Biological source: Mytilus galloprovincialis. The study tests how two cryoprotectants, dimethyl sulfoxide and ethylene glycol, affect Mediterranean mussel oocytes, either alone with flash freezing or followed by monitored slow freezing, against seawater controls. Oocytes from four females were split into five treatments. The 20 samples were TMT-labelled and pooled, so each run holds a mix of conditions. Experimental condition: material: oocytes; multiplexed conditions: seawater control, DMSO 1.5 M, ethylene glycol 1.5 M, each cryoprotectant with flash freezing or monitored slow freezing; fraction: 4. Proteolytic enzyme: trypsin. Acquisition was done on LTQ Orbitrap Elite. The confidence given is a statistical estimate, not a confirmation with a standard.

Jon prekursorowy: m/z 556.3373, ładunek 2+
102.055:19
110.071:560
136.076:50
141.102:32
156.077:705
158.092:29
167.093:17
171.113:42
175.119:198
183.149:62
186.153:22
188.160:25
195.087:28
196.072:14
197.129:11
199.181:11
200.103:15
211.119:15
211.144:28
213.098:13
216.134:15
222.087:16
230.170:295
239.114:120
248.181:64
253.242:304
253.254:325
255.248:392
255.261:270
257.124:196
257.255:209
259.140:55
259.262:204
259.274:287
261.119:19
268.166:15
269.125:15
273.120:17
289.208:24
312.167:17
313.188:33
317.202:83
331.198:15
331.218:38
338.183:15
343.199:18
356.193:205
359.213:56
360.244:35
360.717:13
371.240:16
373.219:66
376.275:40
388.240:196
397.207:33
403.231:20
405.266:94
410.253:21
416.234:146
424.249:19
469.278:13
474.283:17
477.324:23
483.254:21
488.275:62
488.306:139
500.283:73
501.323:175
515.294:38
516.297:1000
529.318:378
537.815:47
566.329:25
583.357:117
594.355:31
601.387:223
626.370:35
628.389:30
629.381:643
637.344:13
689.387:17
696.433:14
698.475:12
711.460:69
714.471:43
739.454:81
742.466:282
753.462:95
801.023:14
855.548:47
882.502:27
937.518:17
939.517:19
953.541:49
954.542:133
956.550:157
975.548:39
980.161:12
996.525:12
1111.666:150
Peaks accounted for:
ion	m/z
immonium E	102.055
y1-NH3+	158.092
y1+	175.119
whole tag	230.170
y2-NH3+	259.140
a1+	331.218
y3-NH3+	356.193
b1+	359.213
y3+	373.219
a2+	388.240
b2+	416.234
y4-NH3+	469.278
a3+	501.323
b3+	529.318
y5-NH3+	566.329
y5+	583.357
b4+	626.370
y6+	696.433
a5+	711.460
b5+	739.454
y7+	753.462
precursor+	1111.666
Sequences that fit: {"(+229.16)-EGIPLPTR": "99%"}
Modifications: a TMT 6/10/11-plex tag on the N-terminus | Formula: C47[13C]4H87N12[15N]O14 | Calculated mass: 1110.6600 Da | Precursor error: +0.0 ppm | Intensity explained: 24% | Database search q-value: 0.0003 | Protein: Large ribosomal subunit protein uL11m (MGAL_10B067664, A0A8B6E872) | Precursor neutral mass: 1110.660 Da | Stretches of unproven order: P6-T7